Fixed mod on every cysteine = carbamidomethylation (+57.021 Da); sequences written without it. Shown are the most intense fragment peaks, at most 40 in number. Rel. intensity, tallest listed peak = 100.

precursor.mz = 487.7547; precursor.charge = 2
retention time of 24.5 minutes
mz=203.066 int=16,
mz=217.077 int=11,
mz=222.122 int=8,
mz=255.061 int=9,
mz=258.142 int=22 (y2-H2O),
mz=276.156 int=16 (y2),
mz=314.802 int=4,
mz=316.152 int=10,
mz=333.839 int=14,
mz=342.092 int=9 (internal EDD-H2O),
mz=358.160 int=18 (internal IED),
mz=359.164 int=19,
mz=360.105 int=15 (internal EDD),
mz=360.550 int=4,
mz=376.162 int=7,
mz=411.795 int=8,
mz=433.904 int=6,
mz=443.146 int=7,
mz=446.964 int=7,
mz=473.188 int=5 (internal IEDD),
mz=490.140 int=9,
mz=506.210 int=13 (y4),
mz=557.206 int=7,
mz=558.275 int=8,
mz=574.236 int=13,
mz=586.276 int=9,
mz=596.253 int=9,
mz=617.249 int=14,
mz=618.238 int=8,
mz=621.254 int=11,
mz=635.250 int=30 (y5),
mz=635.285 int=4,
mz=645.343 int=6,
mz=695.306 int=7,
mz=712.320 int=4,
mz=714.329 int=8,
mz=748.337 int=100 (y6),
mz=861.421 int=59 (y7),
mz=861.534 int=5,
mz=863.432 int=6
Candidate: ILIEDDEK (high)
Formula: C42H71N9O17; Intensity explained: 53%; From protein: Two-component response regulator protein (CCNA_01845, A0A0H3C8Y0); Location: 8-15; Termini: one end was not made by the enzyme; Order not shown by the fragments: E7-K8

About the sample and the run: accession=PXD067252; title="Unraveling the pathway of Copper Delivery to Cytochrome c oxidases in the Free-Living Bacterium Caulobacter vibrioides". This sample is of Caulobacter vibrioides NA1000 origin. Recorded for this sample: strain: NA1000; material: whole cells. Peptides were generated by digestion with trypsin. The instrument used was timsTOF Pro.